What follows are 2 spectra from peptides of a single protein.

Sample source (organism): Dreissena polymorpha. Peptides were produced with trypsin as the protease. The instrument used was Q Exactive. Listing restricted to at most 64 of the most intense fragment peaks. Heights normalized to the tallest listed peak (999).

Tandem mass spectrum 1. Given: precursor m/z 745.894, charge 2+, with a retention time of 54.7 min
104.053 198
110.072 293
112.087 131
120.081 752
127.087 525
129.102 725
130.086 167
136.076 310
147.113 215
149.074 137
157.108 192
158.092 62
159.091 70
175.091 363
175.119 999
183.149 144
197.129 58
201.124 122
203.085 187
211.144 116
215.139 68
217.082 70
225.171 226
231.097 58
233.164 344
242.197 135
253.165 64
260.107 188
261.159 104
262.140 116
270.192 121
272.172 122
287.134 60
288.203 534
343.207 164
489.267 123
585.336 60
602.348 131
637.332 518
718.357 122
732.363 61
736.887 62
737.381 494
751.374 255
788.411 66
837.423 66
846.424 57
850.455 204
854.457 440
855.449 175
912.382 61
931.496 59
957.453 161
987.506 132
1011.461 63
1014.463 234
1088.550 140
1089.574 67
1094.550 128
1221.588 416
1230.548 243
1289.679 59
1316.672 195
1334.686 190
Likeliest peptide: RLPIVC[+57.0215]DSFVER
Confidence: almost certain, 99%
Fragment assignments:
104.053 198 n/a
110.072 293 n/a
112.087 131 immonium R-NH3
120.081 752 immonium F
127.087 525 n/a
129.102 725 n/a
130.086 167 n/a
136.076 310 n/a
147.113 215 n/a
149.074 137 n/a
157.108 192 y1-H2O
158.092 62 y1-NH3
159.091 70 n/a
175.091 363 n/a
175.119 999 y1
183.149 144 n/a
197.129 58 n/a
201.124 122 n/a
203.085 187 n/a
211.144 116 n/a
215.139 68 n/a
217.082 70 n/a
225.171 226 n/a
231.097 58 n/a
233.164 344 n/a
242.197 135 a2
253.165 64 b2-NH3
260.107 188 n/a
261.159 104 n/a
262.140 116 n/a
270.192 121 b2
272.172 122 n/a
287.134 60 y2-NH3
288.203 534 n/a
343.207 164 n/a
489.267 123 n/a
585.336 60 n/a
602.348 131 n/a
637.332 518 y5
718.357 122 n/a
732.363 61 n/a
736.887 62 prec-H2O++
737.381 494 prec-NH3++
751.374 255 n/a
788.411 66 n/a
837.423 66 b7-NH3
846.424 57 n/a
850.455 204 n/a
854.457 440 b7
855.449 175 n/a
912.382 61 y7
931.496 59 n/a
957.453 161 n/a
987.506 132 n/a
1011.461 63 y8
1014.463 234 n/a
1088.550 140 b9
1089.574 67 n/a
1094.550 128 n/a
1221.588 416 y10
1230.548 243 n/a
1289.679 59 n/a
1316.672 195 b11
1334.686 190 y11

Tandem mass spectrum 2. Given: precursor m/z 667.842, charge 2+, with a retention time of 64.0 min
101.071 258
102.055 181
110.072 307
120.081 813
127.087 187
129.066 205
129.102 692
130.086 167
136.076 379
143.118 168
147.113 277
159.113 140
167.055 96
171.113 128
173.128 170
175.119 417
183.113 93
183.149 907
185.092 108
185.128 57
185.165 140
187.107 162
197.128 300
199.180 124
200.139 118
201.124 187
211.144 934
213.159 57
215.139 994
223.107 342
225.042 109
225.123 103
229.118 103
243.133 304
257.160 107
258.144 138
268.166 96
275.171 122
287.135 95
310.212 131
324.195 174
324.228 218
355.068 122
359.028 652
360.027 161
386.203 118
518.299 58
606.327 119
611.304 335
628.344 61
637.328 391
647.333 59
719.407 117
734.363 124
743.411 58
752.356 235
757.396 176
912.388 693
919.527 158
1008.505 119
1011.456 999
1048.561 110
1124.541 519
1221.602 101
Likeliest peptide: LPIVC[+57.0215]DSFVER
Confidence: almost certain, 99%
Fragment assignments:
101.071 258 n/a
102.055 181 immonium E
110.072 307 n/a
120.081 813 immonium F
127.087 187 n/a
129.066 205 n/a
129.102 692 n/a
130.086 167 n/a
136.076 379 n/a
143.118 168 n/a
147.113 277 n/a
159.113 140 n/a
167.055 96 n/a
171.113 128 n/a
173.128 170 n/a
175.119 417 y1
183.113 93 n/a
183.149 907 a2
185.092 108 n/a
185.128 57 n/a
185.165 140 int. IV-CO
187.107 162 n/a
197.128 300 n/a
199.180 124 n/a
200.139 118 n/a
201.124 187 int. VE-CO
211.144 934 b2
213.159 57 int. IV
215.139 994 n/a
223.107 342 n/a
225.042 109 n/a
225.123 103 n/a
229.118 103 int. VE
243.133 304 n/a
257.160 107 n/a
258.144 138 n/a
268.166 96 n/a
275.171 122 n/a
287.135 95 y2-NH3
310.212 131 int. PIV
324.195 174 n/a
324.228 218 b3
355.068 122 n/a
359.028 652 n/a
360.027 161 n/a
386.203 118 y3-NH3
518.299 58 n/a
606.327 119 n/a
611.304 335 y10++
628.344 61 n/a
637.328 391 y5
647.333 59 n/a
719.407 117 n/a
734.363 124 n/a
743.411 58 n/a
752.356 235 y6
757.396 176 n/a
912.388 693 y7
919.527 158 n/a
1008.505 119 n/a
1011.456 999 y8
1048.561 110 n/a
1124.541 519 y9
1221.602 101 y10

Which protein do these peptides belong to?
Valine--tRNA ligase (DPMN_092184, A0A9D4R1F4).

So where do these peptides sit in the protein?
RLPIVCDSFVER (367-378), LPIVCDSFVER (368-378).

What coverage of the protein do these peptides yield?
1% coverage, from 12 of 1059 residues.